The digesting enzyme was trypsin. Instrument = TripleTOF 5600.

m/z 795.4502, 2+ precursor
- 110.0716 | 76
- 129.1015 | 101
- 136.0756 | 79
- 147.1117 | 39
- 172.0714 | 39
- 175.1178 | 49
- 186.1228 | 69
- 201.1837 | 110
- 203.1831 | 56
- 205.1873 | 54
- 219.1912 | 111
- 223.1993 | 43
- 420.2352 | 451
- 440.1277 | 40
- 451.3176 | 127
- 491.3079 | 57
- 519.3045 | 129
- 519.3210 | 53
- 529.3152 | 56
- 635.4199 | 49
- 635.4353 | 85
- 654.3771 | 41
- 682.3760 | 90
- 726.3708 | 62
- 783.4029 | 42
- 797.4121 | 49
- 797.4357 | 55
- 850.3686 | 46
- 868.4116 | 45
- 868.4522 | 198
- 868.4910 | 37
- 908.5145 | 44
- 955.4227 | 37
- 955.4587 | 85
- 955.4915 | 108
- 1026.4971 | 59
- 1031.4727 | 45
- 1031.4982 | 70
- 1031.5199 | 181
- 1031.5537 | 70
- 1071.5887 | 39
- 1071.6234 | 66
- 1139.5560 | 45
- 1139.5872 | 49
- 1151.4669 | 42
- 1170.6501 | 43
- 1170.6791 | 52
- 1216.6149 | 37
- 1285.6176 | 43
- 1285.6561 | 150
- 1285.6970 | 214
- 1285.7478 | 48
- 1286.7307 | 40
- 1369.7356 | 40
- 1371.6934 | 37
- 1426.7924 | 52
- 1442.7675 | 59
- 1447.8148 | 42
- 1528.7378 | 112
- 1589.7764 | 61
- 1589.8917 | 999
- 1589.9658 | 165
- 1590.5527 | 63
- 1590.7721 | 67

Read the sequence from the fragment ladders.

A precursor at m/z 795.4502 with charge 2+ means a neutral mass of 1588.886 Da.

y ions: C-terminus first, starting mass water plus a proton (19.018):
y1 451.3176: +432.2998 = K(+304.21)
y3 635.4353: +184.1177 = possibly A + L/I
y? 908.5145: +273.0792 = an unassigned stretch
y? 1071.5887: +163.0742 = Y
Remainder from the last y ion to MH+: 518.30 = possibly D + V, after taking off the terminal +304.21

b-ion series, N-terminus onward, starting at 1.007 (a proton):
b1 420.2352: +419.2279 = D with the terminal +304.21
b2 519.3045: +99.0693 = V
b3 682.3760: +163.0715 = Y
b? 955.4587: +273.0827 = an unassigned stretch
b? 1026.4971: +71.0384 = A
b? 1139.5872: +113.0901 = L/I
Last b ion to MH+ minus water: 432.30 = K(+304.21)

Sequence with mass gaps: (itraq8)-DVY{273.0827}ALK(itraq8). L = Leu or Ile.

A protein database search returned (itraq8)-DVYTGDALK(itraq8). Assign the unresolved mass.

TGD accounts for the 273.0827 gap (calc. 273.096).
The peptide's calculated mass is 1588.892 Da.

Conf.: 99%
Peak annotations: 136.0756 imm. Y, 420.2352 b1, 451.3176 y1, 491.3079 a2, 519.3045 b2, 635.4353 y3, 654.3771 a3, 682.3760 b3, 783.4029 b4, 908.5145 y6, 955.4587 b6, 1026.4971 b7, 1071.5887 y7, 1139.5872 b8, 1170.6791 y8, 1589.8917 prec